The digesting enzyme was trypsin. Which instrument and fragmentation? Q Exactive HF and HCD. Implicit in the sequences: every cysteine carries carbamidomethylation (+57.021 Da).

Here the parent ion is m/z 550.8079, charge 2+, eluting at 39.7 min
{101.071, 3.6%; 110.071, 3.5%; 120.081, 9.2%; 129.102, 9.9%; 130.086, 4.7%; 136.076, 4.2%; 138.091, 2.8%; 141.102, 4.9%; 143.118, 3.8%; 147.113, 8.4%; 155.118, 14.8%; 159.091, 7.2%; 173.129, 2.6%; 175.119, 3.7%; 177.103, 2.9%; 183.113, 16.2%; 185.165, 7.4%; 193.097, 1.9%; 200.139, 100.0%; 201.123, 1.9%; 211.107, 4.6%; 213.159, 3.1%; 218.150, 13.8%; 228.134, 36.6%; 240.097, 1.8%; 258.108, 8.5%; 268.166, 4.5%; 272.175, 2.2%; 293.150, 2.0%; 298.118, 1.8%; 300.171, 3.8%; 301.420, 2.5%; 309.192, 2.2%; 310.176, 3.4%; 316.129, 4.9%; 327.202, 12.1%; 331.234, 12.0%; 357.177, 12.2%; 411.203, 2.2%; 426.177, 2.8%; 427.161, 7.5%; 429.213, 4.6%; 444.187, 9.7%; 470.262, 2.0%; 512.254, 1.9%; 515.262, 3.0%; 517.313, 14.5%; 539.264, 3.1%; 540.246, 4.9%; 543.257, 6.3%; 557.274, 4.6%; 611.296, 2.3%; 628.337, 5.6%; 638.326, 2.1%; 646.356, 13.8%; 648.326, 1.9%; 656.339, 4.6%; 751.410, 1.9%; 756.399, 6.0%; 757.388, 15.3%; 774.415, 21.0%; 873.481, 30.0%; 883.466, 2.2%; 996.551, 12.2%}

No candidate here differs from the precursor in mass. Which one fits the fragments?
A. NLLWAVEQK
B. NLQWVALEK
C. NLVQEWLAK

C, that is, NLVQEWLAK. Matched b and y fragment ions: 3 for A, 3 for B and 10 for C.

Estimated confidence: near certain, 99%
Identified fragments: Imm-Q 101.071, y1-H2O 129.102, y1-NH3 130.086, y1 147.113, Imm-W 159.091, internal LV-CO 185.165, a2 200.139, y2-NH3 201.123, b2-NH3 211.107, internal LV 213.159, y2 218.150, b2 228.134, internal QE-H2O 240.097, internal QE 258.108, internal WL-CO 272.175, internal EW-H2O 298.118, internal WL 300.171, b3-H2O 309.192, b3-NH3 310.176, internal EW 316.129, b3 327.202, y3 331.234, internal VQE 357.177, internal EWL-H2O 411.203, internal QEW-H2O 426.177, internal EWL 429.213, internal QEW 444.187, internal LVQE 470.262, y4 517.313, internal VQEW 543.257, internal QEWL 557.274, y5 646.356, y6-H2O 756.399, y6-NH3 757.388, y6 774.415, y7 873.481, b7 883.466